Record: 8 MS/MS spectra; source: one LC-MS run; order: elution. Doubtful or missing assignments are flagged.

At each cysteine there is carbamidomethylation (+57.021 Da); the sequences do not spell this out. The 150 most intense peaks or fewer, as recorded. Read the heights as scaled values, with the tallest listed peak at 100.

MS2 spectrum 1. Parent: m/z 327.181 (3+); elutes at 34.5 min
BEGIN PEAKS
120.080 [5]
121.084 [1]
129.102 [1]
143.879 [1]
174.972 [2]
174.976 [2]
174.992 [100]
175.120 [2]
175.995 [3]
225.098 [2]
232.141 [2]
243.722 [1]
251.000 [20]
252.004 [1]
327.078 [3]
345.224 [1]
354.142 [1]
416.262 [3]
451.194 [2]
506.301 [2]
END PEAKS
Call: SHEPLALGR
Chance of being right: 90%
Cleavages seen: 7 of 8
Assignments:
ion	m/z
y4+	416.262
b2+	225.098
y1+	175.120
y2+	232.141
b4+	451.194
b3+	354.142
y3+	345.224

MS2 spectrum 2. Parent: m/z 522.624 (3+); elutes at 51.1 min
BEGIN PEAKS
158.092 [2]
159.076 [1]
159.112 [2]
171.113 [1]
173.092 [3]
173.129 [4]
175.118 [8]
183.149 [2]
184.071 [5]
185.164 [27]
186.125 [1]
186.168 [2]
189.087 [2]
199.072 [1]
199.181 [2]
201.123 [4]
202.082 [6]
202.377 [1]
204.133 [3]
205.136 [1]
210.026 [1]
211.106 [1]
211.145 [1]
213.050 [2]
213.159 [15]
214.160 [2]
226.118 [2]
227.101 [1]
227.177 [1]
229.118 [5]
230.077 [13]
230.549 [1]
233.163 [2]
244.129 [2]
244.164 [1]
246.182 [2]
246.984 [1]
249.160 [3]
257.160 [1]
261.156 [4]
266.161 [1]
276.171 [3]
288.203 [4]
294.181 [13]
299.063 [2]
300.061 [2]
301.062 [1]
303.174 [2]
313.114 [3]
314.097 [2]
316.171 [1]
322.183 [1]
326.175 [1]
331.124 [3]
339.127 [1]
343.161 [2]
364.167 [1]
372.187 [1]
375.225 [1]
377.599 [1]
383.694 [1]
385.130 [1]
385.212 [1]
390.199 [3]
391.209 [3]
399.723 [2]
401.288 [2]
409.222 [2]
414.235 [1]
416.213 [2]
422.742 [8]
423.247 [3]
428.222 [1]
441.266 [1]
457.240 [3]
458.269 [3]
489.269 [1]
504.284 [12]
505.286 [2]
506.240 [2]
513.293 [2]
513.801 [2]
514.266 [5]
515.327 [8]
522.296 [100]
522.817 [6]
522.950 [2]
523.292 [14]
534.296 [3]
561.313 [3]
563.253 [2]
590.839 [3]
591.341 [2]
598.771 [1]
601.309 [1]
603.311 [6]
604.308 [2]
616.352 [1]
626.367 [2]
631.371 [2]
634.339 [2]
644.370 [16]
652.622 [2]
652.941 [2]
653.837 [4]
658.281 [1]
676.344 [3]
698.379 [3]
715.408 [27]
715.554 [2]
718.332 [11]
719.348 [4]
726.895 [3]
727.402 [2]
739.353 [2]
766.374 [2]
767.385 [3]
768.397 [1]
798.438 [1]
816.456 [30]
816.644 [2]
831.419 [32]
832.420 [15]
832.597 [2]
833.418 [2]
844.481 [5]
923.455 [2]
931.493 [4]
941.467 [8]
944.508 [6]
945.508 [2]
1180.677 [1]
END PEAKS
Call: LGSQLADLHLENKK
Chance of being right: 65%
Runners-up: NSLPQIPTLNLEAR (5%)
More than one peptide fits the precursor and some of the fragments.
Assignments (best match):
ion	m/z
y13++	726.895
y10++	590.839
y12++	698.379
y9++	534.296
y13++ iso1	727.402
y10++ iso1	591.341
y7++	441.266
b2+	171.113
y10+	1180.677
b8+	798.438
Probably mixed in: NDTAENLLR, charge 2, m/z 523.26; its peaks: y1+ 175.118, b2+ 230.077, y2+ 288.203, b3+ 331.124, y3+ 401.288, y4+ 515.327, y5+ 644.370, y6+ 715.408, y7+ 816.456

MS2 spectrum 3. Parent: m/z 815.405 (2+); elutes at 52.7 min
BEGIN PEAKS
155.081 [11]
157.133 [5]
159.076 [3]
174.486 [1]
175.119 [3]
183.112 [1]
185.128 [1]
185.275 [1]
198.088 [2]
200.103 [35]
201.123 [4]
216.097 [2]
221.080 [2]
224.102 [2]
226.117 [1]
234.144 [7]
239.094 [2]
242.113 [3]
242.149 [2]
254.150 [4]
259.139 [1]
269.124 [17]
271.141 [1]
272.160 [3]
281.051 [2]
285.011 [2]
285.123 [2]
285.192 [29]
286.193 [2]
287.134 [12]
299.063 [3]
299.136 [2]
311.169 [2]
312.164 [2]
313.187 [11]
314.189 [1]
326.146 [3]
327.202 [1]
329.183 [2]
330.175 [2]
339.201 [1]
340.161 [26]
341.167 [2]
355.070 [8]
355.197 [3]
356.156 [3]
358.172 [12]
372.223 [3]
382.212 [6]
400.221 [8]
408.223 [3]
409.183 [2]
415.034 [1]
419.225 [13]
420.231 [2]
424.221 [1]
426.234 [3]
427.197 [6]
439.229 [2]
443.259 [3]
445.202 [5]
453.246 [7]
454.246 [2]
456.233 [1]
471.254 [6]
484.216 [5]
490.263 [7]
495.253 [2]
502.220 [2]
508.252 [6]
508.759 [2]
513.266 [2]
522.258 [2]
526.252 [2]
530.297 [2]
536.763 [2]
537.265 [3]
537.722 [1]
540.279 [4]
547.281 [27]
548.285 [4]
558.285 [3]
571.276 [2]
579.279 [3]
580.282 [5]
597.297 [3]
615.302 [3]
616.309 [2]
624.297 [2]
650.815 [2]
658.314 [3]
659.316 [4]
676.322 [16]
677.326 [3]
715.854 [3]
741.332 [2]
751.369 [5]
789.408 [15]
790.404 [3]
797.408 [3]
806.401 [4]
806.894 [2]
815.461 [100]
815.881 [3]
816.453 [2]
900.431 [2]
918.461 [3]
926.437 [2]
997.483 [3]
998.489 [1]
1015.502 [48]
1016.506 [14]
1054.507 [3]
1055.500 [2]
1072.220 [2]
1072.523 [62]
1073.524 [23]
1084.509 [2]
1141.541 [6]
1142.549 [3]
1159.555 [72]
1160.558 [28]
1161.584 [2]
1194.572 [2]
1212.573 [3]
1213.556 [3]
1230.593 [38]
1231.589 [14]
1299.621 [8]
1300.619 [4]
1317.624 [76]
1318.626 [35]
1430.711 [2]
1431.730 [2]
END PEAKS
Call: AGAISASGPELEGAGQSK
Chance of being right: 99%
Cleavages seen: 14 of 17
Assignments:
ion	m/z
y14+	1317.624
y12+	1159.555
y11+	1072.523
y10+	1015.502
y13+	1230.593
y14+ iso1	1318.626
b3+	200.103
a4+	285.192
y12+ iso1	1160.558
y6+	547.281
y11+ iso1	1073.524
y7+	676.322
y8+	789.408
y13+ iso1	1231.589
y10+ iso1	1016.506
y4+	419.225
b4+	313.187
int. GP	155.081
y14-H2O+	1299.621
b5+	400.221
y2+	234.144
b6-H2O+	453.246
y5+	490.263
b5-H2O+	382.212
y12-H2O+	1141.541
y10++	508.252
b6+	471.254
int. AI-CO	157.133
y12++	580.282
y16++	751.369
y14-H2O+ iso1	1300.619
y6+ iso1	548.285
precursor-H2O++	806.401
int. AIS-H2O	254.150
b7-H2O+	540.279
y14++	659.316
int. IS	201.123
y13-H2O+	1212.573
int. SA	159.076
b7+	558.285
y11-H2O+	1054.507
y15++	715.854
y12-H2O+ iso1	1142.549
b8-H2O+	597.297
int. SGP	242.113
y9+	918.461
y7+ iso1	677.326
a6+	443.259
int. AIS	272.160
a5+	372.223
y10-H2O+	997.483
b8+	615.302
y7-H2O+	658.314
y11++ iso1	537.265
y13-NH3+	1213.556
int. GAI	242.149
y15+	1430.711
y11++	536.763
int. SGP-H2O	224.102
b8+ iso1	616.309
y12-H2O++	571.276
a4+ iso1	286.193
int. PELEG	526.252
int. QS-H2O	198.088
int. QS	216.097
y9-H2O+	900.431
y10++ iso1	508.759
y4+ iso1	420.231
b6-H2O+ iso1	454.246
int. GAIS	329.183
y10-H2O+ iso1	998.489
b4+ iso1	314.189
int. AI	185.128
int. IS-H2O	183.112

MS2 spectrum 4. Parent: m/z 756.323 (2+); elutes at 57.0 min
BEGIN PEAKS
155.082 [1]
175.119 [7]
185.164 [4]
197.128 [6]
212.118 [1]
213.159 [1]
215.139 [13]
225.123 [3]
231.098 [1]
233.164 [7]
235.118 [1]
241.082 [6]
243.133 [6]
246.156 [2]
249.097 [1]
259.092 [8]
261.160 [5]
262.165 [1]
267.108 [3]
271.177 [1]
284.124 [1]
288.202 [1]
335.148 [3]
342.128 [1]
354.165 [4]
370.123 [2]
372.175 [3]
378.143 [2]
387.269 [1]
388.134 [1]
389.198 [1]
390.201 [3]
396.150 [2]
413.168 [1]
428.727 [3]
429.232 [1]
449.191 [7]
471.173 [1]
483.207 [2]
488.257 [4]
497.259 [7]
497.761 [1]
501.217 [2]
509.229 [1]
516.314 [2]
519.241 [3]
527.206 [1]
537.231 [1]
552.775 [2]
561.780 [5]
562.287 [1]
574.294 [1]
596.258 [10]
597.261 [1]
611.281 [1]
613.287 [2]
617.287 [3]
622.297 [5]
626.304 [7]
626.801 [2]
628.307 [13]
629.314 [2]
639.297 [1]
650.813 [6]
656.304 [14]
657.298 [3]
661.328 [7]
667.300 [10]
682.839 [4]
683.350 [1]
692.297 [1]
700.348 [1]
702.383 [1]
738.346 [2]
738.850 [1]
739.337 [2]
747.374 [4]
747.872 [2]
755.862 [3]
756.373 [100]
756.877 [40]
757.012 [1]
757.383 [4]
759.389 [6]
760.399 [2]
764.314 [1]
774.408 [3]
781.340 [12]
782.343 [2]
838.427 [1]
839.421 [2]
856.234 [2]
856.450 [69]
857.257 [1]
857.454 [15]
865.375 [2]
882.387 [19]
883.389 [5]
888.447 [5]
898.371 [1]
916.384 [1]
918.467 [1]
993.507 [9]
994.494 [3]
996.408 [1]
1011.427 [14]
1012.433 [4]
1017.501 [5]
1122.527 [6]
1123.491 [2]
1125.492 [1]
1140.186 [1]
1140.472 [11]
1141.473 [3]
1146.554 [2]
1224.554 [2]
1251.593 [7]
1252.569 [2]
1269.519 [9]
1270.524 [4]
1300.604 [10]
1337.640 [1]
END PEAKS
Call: ELEEETNAFNCR
Chance of being right: 99%
Cleavages seen: 10 of 11
Assignments:
ion	m/z
y7+	882.387
y8+	1011.427
a2+	215.139
y6+	781.340
y9+	1140.472
y4+	596.258
y5+	667.300
y10+	1269.519
y3+	449.191
y1+	175.119
b2+	243.133
y7+ iso1	883.389
y8+ iso1	1012.433
y10+ iso1	1270.524
b3-H2O+	354.165
b2-H2O+	225.123
y2+	335.148
y9+ iso1	1141.473
b3+	372.175
int. EEE-H2O	370.123
y6+ iso1	782.343
b4+	501.217
b4-H2O+	483.207
y4+ iso1	597.261
y6-NH3+	764.314
int. EEE	388.134
b8-H2O+	898.371
b8+	916.384
Probably mixed in: FLEEHPGGEEVLR, charge 2, m/z 756.38; its peaks: b2+ 261.160, y2+ 288.202, y3+ 387.269, b3+ 390.201, y4+ 516.314, b4+ 519.241, b5+ 656.304, y8+ 856.450, y9+ 993.507, b11+ 1224.554, y11+ 1251.593, b12+ 1337.640

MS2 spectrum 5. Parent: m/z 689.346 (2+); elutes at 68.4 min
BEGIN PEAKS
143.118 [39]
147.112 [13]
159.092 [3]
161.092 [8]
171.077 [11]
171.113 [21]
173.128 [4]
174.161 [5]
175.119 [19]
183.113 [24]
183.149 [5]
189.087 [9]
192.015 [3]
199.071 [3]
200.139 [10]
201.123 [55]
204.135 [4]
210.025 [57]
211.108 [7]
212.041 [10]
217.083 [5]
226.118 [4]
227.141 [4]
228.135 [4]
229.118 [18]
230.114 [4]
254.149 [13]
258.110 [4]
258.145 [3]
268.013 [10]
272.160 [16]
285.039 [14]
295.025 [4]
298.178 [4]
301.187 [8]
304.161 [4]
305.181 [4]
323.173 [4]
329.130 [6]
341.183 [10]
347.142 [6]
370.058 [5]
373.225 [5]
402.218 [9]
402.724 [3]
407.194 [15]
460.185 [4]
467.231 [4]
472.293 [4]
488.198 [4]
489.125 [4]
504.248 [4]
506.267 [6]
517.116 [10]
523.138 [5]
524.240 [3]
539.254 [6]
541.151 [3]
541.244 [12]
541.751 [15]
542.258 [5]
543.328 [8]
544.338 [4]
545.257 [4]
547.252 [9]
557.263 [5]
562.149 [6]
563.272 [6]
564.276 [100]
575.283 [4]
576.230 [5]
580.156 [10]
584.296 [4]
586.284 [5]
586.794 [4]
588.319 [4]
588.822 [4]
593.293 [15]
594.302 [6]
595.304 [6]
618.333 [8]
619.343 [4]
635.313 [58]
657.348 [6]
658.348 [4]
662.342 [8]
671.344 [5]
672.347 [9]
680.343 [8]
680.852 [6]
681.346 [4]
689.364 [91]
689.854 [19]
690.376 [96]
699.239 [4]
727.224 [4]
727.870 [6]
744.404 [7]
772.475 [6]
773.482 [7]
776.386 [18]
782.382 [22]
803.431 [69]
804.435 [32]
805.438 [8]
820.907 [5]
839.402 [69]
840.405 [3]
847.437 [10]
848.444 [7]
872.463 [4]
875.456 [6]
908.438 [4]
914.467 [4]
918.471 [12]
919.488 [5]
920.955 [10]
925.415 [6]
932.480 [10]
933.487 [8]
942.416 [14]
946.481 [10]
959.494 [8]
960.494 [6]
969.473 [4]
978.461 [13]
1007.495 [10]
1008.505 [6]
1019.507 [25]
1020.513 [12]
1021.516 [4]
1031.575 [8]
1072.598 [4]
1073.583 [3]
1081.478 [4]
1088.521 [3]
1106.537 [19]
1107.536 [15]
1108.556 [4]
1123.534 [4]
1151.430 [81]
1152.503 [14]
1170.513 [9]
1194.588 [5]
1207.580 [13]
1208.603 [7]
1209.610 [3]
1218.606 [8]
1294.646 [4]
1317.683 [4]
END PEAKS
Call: GLTSSEPISVMEK
Chance of being right: 99%
Cleavages seen: 9 of 12
Assignments:
ion	m/z
y7+	803.431
a2+	143.118
y7+ iso1	804.435
y9+	1019.507
b2+	171.113
y10+	1106.537
b3+	272.160
y5+	593.293
y10+ iso1	1107.536
y3+	407.194
y1+	147.112
b3-H2O+	254.149
y11+	1207.580
y9+ iso1	1020.513
y8+	932.480
b4-H2O+	341.183
y7++	402.218
precursor-H2O++	680.343
y8+ iso1	933.487
y7+ iso2	805.438
y5+ iso1	594.302
y4+	506.267
y9+ iso2	1021.516
y8-H2O+	914.467
y10-NH3++	545.257
y5-H2O+	575.283
int. PIS	298.178
y10-H2O+	1088.521
y2-H2O+	258.145

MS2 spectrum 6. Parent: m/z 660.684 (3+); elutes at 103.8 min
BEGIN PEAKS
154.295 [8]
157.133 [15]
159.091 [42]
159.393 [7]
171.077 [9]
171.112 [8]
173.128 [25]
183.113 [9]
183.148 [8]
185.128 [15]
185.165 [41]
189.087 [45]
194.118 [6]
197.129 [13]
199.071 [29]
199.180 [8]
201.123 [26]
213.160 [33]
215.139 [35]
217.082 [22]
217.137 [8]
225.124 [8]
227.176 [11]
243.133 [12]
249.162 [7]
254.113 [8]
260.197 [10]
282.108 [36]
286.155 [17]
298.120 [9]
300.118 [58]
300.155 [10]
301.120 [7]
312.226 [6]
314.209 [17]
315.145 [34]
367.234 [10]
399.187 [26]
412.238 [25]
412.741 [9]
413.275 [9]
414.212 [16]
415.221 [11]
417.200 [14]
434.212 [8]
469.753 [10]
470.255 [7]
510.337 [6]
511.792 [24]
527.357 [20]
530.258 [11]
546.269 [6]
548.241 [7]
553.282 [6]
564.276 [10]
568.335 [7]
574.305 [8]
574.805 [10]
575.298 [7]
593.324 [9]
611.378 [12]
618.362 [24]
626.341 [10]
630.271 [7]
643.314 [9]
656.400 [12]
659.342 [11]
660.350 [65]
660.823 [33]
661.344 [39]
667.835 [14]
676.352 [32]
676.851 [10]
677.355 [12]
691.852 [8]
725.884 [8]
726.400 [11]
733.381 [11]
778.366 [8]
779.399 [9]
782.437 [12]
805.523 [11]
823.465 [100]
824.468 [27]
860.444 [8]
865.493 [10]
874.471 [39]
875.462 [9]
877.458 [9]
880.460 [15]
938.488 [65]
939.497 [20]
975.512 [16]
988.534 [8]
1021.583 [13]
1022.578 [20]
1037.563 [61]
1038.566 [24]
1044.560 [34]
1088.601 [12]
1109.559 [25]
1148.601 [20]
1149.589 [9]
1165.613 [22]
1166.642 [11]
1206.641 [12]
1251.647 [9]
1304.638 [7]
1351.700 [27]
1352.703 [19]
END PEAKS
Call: DTTVIVWQVDPDTHLLK
Chance of being right: 99%
Cleavages seen: 12 of 16
Assignments:
ion	m/z
y7+	823.465
y8+	938.488
y9+	1037.563
b3-H2O+	300.118
a2+	189.087
imm. W	159.091
int. VI-CO	185.165
int. WQ	315.145
int. VI	213.160
y11++	676.352
b2-H2O+	199.071
y7+ iso1	824.468
y11+	1351.700
int. TV	201.123
b4-H2O+	399.187
int. TV-CO	173.128
y7++	412.238
y9+ iso1	1038.566
b2+	217.082
y10+	1165.613
y10-NH3+	1148.601
y8+ iso1	939.497
y11+ iso1	1352.703
int. TVI	314.209
int. VW	286.155
int. VWQ	414.212
y11-NH3++	667.835
b4+	417.200
y13++	782.437
y11++ iso2	677.355
y5+	611.378
int. LL	227.176
y6+	726.400
y10-NH3++	574.805
y8++	469.753
int. PDTHL	564.276
y11++ iso1	676.851
y2+	260.197
int. TV-H2O	183.113
y7++ iso1	412.741
int. TVIV	413.275
int. LL-CO	199.180
y12++	725.884
y10-H2O++	574.305
b3-H2O+ iso1	301.120
y8++ iso1	470.255
int. VIV	312.226
y4+	510.337

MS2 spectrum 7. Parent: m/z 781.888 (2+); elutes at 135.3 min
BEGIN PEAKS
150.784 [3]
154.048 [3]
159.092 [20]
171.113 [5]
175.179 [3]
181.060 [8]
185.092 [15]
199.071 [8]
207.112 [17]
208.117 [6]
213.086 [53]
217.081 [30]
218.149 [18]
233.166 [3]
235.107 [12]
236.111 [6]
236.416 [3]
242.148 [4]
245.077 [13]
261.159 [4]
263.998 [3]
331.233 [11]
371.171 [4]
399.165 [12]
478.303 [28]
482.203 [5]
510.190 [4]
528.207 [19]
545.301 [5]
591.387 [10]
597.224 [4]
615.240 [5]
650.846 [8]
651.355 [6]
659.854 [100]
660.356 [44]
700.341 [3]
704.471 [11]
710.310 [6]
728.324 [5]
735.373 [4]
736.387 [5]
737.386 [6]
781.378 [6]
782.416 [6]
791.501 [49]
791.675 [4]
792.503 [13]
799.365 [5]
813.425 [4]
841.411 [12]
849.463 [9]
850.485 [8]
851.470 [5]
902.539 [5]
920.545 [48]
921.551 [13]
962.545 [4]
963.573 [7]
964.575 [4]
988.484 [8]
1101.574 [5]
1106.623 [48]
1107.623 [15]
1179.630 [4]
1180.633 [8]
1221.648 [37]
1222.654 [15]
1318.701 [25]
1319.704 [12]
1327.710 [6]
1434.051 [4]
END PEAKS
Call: DEPDWESLIFLAK
Chance of being right: 99%
Cleavages seen: 10 of 12
Assignments:
ion	m/z
y11++	659.854
int. PD	213.086
y7+	791.501
y8+	920.545
y9+	1106.623
y11++ iso1	660.356
y10+	1221.648
a2+	217.081
y4+	478.303
y11+	1318.701
imm. W	159.092
int. EPDW	528.207
y2+	218.149
y9+ iso1	1107.623
int. PD-CO	185.092
y10+ iso1	1222.654
y7+ iso1	792.503
y8+ iso1	921.551
b2+	245.077
y11+ iso1	1319.704
int. PDW	399.165
y3+	331.233
y6+	704.471
y5+	591.387
y11-H2O++	650.846
int. PDWESL	728.324
int. PDWES	615.240
y8-H2O+	902.539
y9-NH3++	545.301
int. IF	261.159
int. IF-CO	233.166

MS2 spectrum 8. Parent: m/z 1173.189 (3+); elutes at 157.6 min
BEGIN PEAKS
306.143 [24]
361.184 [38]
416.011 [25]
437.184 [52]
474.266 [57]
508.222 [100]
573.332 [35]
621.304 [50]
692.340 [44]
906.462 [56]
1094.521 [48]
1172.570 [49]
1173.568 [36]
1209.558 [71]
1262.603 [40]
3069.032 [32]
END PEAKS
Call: [Gln->pyro-Glu]-QPPMALAEAEQLMEEWNEDLDGMEGFVLEGR
Chance of being right: 90%
Cleavages seen: 12 of 30
Assignments:
ion	m/z
b5+	508.222
y11+	1209.558
y4+	474.266
y8+	906.462
b4+	437.184
b6+	621.304
y10+	1094.521
b7+	692.340
b12+	1262.603
y3+	361.184
y5+	573.332
b3+	306.143

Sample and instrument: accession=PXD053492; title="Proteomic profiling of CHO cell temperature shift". Taxon: Cricetulus griseus. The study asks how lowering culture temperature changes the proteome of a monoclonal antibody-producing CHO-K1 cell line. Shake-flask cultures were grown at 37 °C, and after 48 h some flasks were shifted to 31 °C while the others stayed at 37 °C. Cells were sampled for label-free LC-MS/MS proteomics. Peptides were produced with trypsin as the protease. MS instrument: Orbitrap Eclipse | fragmentation: HCD.